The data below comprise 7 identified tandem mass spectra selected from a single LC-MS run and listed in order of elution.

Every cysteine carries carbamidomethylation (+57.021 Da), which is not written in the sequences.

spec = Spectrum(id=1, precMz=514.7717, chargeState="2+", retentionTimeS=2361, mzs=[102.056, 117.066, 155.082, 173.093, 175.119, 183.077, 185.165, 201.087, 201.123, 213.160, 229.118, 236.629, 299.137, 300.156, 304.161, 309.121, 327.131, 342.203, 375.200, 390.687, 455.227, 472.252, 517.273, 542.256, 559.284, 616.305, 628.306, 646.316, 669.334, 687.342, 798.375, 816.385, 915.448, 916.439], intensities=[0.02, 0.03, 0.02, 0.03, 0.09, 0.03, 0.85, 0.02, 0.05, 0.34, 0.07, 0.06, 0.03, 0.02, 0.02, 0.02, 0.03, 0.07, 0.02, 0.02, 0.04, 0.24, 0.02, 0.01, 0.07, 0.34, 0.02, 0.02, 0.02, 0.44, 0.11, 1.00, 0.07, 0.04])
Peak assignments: {"y1 +R": 175.119, "y2 +E": 304.161, "y3 +A": 375.200, "y4 +P": 472.252, "y5 +S": 559.284, "y6 +G": 616.305, "y7 +A": 687.342, "y8 +E": 816.385, "y9 +V": 915.448, "b2 +LV": 213.160, "b3 +E": 342.203, "y4-NH3": 455.227, "y5-NH3": 542.256, "y7-H2O": 669.334, "y8-H2O": 798.375, "a2": 185.165, "internal-EA-CO": 173.093, "internal-EA-H2O": 183.077, "internal-EA": 201.087, "internal-VE-CO": 201.123, "internal-VE": 229.118, "internal-VEA": 300.156, "immonium E": 102.056}
Matches: {"LVEAGSPAER": "secure, 99%"}
PTMs: none | Calculated mass: 1027.5298 Da

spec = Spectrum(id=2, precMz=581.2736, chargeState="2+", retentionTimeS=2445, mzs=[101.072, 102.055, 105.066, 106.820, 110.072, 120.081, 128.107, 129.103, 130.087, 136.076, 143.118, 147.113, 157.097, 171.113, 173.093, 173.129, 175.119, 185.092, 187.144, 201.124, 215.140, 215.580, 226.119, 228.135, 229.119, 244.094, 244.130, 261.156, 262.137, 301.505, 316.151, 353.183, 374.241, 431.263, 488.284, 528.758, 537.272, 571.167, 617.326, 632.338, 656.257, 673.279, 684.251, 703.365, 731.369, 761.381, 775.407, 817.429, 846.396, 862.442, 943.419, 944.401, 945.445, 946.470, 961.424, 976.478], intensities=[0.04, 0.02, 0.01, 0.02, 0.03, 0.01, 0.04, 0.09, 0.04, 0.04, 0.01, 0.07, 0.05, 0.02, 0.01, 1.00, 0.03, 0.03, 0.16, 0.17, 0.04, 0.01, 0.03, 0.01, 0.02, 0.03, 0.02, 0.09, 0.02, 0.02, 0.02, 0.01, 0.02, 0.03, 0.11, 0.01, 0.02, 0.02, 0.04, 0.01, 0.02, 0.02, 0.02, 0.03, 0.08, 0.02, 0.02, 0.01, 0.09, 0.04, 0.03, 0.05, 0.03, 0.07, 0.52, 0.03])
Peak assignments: {"y1 +K": 147.113, "y2 +N": 261.156, "y3 +L": 374.241, "y4 +G": 431.263, "y5 +G": 488.284, "y6 +E": 617.326, "y7 +N": 731.369, "y8 +D": 846.396, "y9 +D": 961.424, "b2 +SI": 201.124, "b3 +D": 316.151, "y1-H2O": 129.103, "y1-NH3": 130.087, "y2-NH3": 244.130, "y9-H2O": 943.419, "y9-NH3": 944.401, "y10-H2O++": 528.758, "b6-H2O": 656.257, "a2": 173.129, "internal-GL-CO": 143.118, "internal-GL": 171.113, "internal-LN": 228.135, "internal-ID": 229.119, "internal-NE": 244.094, "immonium E": 102.055}
Matches: {"SIDDNEGGLNK": "secure, 99%"}
PTMs: none | Calculated mass: 1160.5309 Da

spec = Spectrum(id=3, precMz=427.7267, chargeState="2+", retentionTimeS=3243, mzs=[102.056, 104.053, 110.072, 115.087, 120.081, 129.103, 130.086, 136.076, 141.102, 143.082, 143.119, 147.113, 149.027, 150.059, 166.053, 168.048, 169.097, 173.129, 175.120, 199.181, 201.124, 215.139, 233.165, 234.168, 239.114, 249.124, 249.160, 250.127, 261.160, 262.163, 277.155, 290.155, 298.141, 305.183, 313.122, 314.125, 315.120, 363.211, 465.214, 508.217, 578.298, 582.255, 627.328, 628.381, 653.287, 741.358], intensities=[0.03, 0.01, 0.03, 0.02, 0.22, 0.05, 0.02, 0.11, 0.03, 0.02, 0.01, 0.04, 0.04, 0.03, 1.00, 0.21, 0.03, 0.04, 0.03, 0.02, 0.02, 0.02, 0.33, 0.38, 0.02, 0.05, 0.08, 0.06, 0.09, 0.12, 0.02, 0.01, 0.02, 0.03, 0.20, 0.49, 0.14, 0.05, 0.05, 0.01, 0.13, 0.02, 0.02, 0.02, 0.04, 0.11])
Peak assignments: {"y1 +K": 147.113, "y3 +GT": 305.183, "y4 +C": 465.214, "y5 +L": 578.298, "y6 +Y": 741.358, "b2 +IY": 277.155, "y1-H2O": 129.103, "y1-NH3": 130.086, "a2": 249.160, "immonium Y": 136.076}
Matches: {"IYLCGTK": "probable, 90%"}
PTMs: only the fixed ones | Calculated mass: 853.4368 Da

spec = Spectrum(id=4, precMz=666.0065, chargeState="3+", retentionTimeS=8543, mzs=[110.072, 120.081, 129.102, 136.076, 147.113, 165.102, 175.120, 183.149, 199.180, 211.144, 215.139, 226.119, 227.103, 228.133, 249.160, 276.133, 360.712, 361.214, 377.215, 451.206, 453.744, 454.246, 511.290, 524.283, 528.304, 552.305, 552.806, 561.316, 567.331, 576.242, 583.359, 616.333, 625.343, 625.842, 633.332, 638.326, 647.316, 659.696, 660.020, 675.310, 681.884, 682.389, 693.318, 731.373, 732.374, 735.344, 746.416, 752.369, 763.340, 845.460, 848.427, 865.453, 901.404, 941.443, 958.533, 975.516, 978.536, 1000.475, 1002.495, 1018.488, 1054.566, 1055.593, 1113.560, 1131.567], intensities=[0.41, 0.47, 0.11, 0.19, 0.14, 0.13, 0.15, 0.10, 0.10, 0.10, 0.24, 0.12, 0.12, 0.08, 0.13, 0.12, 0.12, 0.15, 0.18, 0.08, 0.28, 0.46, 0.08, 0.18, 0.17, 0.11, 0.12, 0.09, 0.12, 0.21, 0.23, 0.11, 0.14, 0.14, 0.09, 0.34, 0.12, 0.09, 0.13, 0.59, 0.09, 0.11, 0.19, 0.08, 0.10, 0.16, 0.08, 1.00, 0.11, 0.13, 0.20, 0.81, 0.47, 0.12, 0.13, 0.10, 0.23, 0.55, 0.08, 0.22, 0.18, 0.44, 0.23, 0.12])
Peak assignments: {"y1 +R": 175.120, "y3 +TT": 377.215, "y4 +F": 524.283, "y5 +N": 638.326, "y6 +N": 752.369, "y7 +L": 865.453, "y8 +I": 978.536, "b2 +EP": 227.103, "b6": 693.318, "b9 +PEV": 1018.488, "b10 +I": 1131.567, "y6-NH3": 735.344, "y7-NH3": 848.427, "b5-H2O": 576.242, "b6-H2O": 675.310, "b8-H2O": 901.404, "b8-H2O++": 451.206, "b9-H2O": 1000.475, "b10-H2O": 1113.560, "internal-LN": 228.133, "immonium H": 110.072, "immonium F": 120.081}
Matches: {"EPTEHVPEVILNNFTTR": "secure, 99%"}
PTMs: none | Calculated mass: 1995.0062 Da

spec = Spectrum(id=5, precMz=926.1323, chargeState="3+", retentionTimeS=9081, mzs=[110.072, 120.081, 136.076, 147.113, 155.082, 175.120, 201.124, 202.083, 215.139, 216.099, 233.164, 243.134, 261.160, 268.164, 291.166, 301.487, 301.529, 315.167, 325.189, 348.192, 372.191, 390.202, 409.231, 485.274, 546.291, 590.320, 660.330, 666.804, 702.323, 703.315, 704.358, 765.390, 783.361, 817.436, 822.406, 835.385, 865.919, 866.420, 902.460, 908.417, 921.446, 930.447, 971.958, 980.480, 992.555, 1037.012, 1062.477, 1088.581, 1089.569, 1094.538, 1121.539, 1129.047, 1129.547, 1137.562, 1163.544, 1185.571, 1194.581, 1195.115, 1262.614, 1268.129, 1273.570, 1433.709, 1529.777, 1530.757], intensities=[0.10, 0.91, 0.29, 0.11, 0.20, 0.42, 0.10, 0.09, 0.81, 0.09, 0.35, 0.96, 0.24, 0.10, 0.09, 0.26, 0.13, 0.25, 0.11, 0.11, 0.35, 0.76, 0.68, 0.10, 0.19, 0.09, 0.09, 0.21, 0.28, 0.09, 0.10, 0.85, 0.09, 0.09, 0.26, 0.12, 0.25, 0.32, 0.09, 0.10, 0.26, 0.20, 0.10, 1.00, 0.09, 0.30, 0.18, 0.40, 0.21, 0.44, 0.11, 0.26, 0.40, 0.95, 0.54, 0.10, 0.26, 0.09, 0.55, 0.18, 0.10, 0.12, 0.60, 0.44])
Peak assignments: {"y1 +R": 175.120, "y3 +PH": 409.231, "y4 +H": 546.291, "y5 +N": 660.330, "y7 +LE": 902.460, "y8 +C": 1062.477, "y9 +T": 1163.544, "y10 +V": 1262.614, "y13 +PGI": 1529.777, "y13++": 765.390, "y14++ +N": 822.406, "y15++ +S": 865.919, "y17++ +TQ": 980.480, "y18++ +I": 1037.012, "y20++ +SN": 1137.562, "b2 +EI": 243.134, "b3 +F": 390.202, "b5 +IS": 590.320, "b6 +N": 704.358, "b7 +I": 817.436, "y16-NH3++": 921.446, "y17-NH3++": 971.958, "y20-NH3++": 1129.047, "y21-NH3++": 1185.571, "b3-H2O": 372.191, "b4-H2O": 485.274, "a2": 215.139, "internal-PG": 155.082, "internal-IS": 201.124, "internal-SN": 202.083, "internal-QS": 216.099, "internal-IF-CO": 233.164, "internal-IF": 261.160, "internal-PGI": 268.164, "internal-ISN": 315.167, "internal-FIS": 348.192, "immonium H": 110.072, "immonium F": 120.081, "y15++ M+1": 866.420, "y20-NH3++ M+1": 1129.547}
Matches: {"EIFISNITQSNPGIVTCLENHPHR": "secure, 99%"}
PTMs: only the fixed ones | Calculated mass: 2775.3762 Da

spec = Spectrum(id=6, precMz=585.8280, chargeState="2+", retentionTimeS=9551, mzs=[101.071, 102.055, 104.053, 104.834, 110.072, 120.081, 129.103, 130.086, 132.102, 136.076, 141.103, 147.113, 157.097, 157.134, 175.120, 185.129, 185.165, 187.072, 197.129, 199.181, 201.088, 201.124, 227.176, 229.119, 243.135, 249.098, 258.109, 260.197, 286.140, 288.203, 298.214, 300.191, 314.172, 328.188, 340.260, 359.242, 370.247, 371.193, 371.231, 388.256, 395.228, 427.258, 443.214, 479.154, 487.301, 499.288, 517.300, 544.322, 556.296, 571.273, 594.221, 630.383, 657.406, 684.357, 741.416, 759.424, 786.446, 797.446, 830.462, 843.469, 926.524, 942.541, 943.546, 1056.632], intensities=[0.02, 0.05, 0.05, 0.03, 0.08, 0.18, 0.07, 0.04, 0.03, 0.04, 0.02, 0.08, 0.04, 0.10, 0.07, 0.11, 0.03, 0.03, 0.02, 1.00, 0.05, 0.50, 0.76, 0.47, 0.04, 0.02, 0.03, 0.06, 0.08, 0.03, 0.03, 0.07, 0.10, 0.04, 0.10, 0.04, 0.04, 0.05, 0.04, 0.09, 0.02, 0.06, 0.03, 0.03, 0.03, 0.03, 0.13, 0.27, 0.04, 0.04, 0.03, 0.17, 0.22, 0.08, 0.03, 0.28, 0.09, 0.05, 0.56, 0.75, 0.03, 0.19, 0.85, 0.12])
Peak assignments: {"y1 +R": 175.120, "y2 +L": 288.203, "y3 +A": 359.242, "y4 +Q": 487.301, "y5 +G": 544.322, "y6 +L": 657.406, "y7 +E": 786.446, "y8 +G": 843.469, "y9 +V": 942.541, "b2 +DL": 229.119, "b3 +V": 328.188, "b7": 684.357, "a2": 201.124, "a3": 300.191, "internal-VGE": 286.140, "immonium Q": 101.071, "immonium E": 102.055}
Matches: {"DLVGELGQALR": "secure, 99%"}
PTMs: none | Calculated mass: 1169.6404 Da
Looks chimeric with: ILLAELEQLK (2+, m/z 585.36): y1 147.113, b2 227.176, y2 260.197, b3 340.260, y3 388.256, y4 517.300, y5 630.383, y6 759.424, y7 830.462, y8 943.546, y9 1056.632

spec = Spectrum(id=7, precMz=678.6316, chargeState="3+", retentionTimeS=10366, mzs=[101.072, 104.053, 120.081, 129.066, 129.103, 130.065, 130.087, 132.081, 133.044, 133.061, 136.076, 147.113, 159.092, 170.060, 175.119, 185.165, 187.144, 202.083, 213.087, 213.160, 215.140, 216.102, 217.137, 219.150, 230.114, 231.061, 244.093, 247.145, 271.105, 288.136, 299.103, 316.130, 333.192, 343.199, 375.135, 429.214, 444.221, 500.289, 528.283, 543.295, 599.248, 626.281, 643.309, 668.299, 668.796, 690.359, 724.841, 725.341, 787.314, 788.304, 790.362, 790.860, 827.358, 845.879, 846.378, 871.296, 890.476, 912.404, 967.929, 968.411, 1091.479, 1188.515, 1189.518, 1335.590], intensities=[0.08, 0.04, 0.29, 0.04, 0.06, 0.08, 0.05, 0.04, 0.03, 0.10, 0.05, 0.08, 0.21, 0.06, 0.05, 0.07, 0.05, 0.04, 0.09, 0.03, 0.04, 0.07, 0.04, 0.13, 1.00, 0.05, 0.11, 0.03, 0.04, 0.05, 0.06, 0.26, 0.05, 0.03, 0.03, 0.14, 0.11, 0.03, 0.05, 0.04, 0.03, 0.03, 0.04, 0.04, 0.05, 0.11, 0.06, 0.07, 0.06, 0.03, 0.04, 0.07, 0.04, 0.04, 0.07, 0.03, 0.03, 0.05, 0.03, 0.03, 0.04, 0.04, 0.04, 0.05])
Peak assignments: {"y1 +R": 175.119, "y4 +PGD": 444.221, "y5 +V": 543.295, "y6 +F": 690.359, "y8 +SL": 890.476, "b7": 871.296, "immonium M": 104.053, "immonium F": 120.081, "immonium C(cam)": 133.044, "immonium Y": 136.076}
Matches: {"TMDCEYALCSLFVPGDR": "probable, 90%"}
PTMs: only the fixed ones | Calculated mass: 2032.8693 Da

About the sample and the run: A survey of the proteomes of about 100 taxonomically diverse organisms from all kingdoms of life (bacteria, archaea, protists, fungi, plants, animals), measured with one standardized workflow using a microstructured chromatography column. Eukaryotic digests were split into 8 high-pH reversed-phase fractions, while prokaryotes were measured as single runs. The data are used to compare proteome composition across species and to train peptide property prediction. Sample details: organism: Gallus gallus; fraction: high-pH fraction 7. Proteolysis was carried out with trypsin. Fragmentation was carried out by HCD, with Q Exactive as the instrument.